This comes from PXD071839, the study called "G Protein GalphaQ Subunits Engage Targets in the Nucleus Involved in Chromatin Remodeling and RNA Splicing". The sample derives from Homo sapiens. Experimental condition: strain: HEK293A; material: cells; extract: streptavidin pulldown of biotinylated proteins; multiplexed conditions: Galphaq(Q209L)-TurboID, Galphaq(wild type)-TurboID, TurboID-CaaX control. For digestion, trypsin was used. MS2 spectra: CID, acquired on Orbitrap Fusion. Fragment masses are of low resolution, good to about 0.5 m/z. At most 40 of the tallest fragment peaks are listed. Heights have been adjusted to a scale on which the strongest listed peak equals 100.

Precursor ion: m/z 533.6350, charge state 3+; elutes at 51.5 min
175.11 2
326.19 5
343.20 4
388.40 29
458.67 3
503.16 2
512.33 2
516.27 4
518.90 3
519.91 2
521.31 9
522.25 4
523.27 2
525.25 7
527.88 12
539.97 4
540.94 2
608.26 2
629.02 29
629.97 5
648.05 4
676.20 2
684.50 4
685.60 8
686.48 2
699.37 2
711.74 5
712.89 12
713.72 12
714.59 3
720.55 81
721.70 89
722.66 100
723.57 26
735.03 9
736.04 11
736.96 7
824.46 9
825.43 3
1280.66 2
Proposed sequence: (+304.21)-SESSEK(+304.21)PAR
How sure: 0.98
PTMs: a TMTpro tag on the N-terminus and a TMTpro tag on K6; Calculated mass: 1597.8921 Da; Error: -5.6 ppm; Cleavages seen: 5 of 8; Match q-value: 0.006; Source protein: Conserved oligomeric Golgi complex subunit 1 (COG1, Q8WTW3); Species: Homo sapiens
Marked peaks: [(175.11, "y1"), (326.19, "y3-NH3"), (343.20, "y3"), (388.40, "y4++"), (503.16, "b2-H2O"), (521.31, "b2"), (522.25, "b2 isotope"), (527.88, "precursor-H2O+++"), (539.97, "y7++"), (608.26, "b3"), (629.02, "b6++"), (712.89, "b8++"), (824.46, "b5"), (825.43, "b5 isotope")]